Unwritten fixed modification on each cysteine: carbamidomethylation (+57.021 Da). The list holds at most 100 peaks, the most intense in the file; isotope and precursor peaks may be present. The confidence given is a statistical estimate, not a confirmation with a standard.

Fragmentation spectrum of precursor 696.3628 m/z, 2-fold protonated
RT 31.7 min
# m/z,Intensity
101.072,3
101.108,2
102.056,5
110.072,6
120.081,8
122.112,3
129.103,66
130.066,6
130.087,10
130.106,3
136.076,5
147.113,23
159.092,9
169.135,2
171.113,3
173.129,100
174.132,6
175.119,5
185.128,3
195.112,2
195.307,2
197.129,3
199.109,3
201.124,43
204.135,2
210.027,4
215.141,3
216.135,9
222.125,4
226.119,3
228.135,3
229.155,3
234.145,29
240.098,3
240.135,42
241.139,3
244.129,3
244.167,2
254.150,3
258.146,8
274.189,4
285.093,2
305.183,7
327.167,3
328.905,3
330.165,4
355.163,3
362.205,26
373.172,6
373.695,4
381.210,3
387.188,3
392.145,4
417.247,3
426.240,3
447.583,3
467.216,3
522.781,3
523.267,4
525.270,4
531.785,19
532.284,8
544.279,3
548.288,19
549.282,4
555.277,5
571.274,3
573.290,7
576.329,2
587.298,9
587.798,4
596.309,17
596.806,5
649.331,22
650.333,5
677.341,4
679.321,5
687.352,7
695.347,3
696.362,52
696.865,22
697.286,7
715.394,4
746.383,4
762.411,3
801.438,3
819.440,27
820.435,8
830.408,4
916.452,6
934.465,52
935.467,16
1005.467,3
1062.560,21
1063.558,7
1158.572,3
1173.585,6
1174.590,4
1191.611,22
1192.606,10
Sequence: SIEKDGLTWGASK
How sure: 99%
Molecular formula: C61H98N16O21
Theoretical neutral mass: 1390.7092 Da
Precursor neutral mass: 1390.711 Da
Order not shown by the fragments: S1-I2
Peaks accounted for: Imm-K at 101.108, Imm-E at 102.056, y1-H2O at 129.103, y1-NH3 at 130.087, y1-H2O isotope at 130.106, y1 at 147.113, Imm-W at 159.092, int. GL at 171.113, a2 at 173.129, a2 isotope at 174.132, int. LT-H2O at 197.129, b2 at 201.124, int. LT at 215.141, y2-H2O at 216.135, y2 at 234.145, int. EK-H2O at 240.135, int. EK-H2O isotope at 241.139, int. KD at 244.129, int. EK at 258.146, y3 at 305.183, b3 at 330.165, int. EKD-H2O at 355.163, y4 at 362.205, int. EKD at 373.172, int. DGLT at 387.188, y10-H2O++ at 522.781, y10-NH3++ at 523.267, y10++ at 531.785, y10++ isotope at 532.284, b10++ at 544.279, y5 at 548.288, b5-H2O at 555.277, b5 at 573.290, y11-H2O++ at 587.298, y11-H2O++ isotope at 587.798, y11++ at 596.309, y11++ isotope at 596.806, y6 at 649.331, y6 isotope at 650.333, prec-H2O++ at 687.352, prec++ at 696.362, prec++ isotope at 696.865, y7 at 762.411, y8 at 819.440, y8 isotope at 820.435, y9-H2O at 916.452, y9 at 934.465, y9 isotope at 935.467, y10 at 1062.560, y10 isotope at 1063.558, b11 at 1158.572, y11-H2O at 1173.585, y11-H2O isotope at 1174.590, y11 at 1191.611, y11 isotope at 1192.606

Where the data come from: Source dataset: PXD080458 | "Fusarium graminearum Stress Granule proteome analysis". Sample from Fusarium graminearum. Experimental condition: extract: stress granule-enriched fraction. Digestion: trypsin. MS used: Q Exactive.